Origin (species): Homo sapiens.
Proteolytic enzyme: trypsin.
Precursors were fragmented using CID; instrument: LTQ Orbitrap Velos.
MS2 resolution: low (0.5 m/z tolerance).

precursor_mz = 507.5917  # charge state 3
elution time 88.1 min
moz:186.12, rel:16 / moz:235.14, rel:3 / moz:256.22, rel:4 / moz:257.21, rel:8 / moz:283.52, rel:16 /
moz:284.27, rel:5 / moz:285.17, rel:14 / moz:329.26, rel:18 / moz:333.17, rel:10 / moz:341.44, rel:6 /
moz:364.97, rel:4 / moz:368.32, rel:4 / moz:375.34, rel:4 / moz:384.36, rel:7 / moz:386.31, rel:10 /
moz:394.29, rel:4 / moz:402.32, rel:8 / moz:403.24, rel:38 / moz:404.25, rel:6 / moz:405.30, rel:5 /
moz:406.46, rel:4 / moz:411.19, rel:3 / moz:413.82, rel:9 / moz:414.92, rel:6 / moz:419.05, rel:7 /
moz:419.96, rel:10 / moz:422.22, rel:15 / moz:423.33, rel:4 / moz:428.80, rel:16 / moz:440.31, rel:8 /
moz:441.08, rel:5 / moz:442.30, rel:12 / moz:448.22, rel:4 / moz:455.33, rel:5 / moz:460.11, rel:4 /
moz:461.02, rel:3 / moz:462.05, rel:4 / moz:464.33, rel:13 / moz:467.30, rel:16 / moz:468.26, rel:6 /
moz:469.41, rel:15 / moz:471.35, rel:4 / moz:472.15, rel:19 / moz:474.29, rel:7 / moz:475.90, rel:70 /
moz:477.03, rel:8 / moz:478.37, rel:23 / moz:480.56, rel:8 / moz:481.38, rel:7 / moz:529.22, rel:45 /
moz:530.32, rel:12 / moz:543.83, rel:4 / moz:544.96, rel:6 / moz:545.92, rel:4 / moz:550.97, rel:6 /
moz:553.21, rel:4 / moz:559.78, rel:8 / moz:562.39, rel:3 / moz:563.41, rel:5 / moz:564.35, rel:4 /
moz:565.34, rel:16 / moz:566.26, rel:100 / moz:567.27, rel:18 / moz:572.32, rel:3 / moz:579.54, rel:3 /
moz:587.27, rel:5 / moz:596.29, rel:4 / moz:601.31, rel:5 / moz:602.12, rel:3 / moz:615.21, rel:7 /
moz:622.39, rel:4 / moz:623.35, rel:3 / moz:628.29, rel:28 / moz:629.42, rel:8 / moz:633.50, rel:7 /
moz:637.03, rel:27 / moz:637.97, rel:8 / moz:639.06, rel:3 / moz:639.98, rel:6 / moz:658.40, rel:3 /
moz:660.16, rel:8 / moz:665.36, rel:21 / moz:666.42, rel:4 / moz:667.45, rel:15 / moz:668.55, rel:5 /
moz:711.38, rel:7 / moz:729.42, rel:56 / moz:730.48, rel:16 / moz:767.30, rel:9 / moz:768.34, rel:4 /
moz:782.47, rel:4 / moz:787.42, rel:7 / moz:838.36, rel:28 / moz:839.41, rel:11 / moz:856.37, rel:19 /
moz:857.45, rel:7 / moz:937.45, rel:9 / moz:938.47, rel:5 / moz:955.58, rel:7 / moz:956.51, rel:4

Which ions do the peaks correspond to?
y2	256.22
y5 2+	333.17
y3	403.24
y3 isotope	404.25
b9 2+	428.80
b10-H2O 2+	469.41
b10 2+	478.37
b11 2+	559.78
y4	566.26
y4 isotope	567.27
y5	665.36
y5 isotope	666.42
b8-H2O	767.30
b8-H2O isotope	768.34
b9-H2O	838.36
b9-H2O isotope	839.41
b9	856.37
b9 isotope	857.45
b10-H2O	937.45
b10-H2O isotope	938.47
b10	955.58
b10 isotope	956.51

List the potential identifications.
#1 EIGHGSFGAVYFAR(+10.01), probability 99%

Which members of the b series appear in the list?
b9, b10 and b11.

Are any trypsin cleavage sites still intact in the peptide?
The peptide contains none.

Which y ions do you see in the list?
y2, y3, y4 and y5.